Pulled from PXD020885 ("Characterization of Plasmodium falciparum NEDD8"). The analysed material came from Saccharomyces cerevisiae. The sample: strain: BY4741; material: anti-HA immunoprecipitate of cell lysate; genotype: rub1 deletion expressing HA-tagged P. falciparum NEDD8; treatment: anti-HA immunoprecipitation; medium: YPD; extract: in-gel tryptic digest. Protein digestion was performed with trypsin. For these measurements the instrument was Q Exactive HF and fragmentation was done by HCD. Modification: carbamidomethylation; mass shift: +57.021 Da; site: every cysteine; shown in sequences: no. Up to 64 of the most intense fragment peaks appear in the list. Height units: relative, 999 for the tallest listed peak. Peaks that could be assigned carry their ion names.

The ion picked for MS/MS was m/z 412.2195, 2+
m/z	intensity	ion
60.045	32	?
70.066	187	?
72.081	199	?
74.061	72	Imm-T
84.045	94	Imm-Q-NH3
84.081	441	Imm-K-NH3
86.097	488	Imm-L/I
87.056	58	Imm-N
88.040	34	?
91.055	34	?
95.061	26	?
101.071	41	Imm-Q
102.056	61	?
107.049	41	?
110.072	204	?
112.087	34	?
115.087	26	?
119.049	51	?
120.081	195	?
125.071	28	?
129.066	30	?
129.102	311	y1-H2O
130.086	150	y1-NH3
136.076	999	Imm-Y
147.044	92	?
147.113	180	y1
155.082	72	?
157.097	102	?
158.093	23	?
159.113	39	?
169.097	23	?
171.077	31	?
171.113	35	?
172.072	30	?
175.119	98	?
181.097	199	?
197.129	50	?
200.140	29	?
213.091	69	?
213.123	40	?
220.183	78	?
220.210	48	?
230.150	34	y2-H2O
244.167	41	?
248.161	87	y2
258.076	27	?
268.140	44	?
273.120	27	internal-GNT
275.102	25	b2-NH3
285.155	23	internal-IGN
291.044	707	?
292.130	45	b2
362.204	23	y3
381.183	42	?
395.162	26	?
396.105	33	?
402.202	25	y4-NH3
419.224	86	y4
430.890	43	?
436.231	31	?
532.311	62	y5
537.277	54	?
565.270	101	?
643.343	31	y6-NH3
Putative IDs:
1) YQIGNTK (99%)
Mods: none
Elemental formula: C36H58N10O12
Precursor mass error: +1.1 ppm
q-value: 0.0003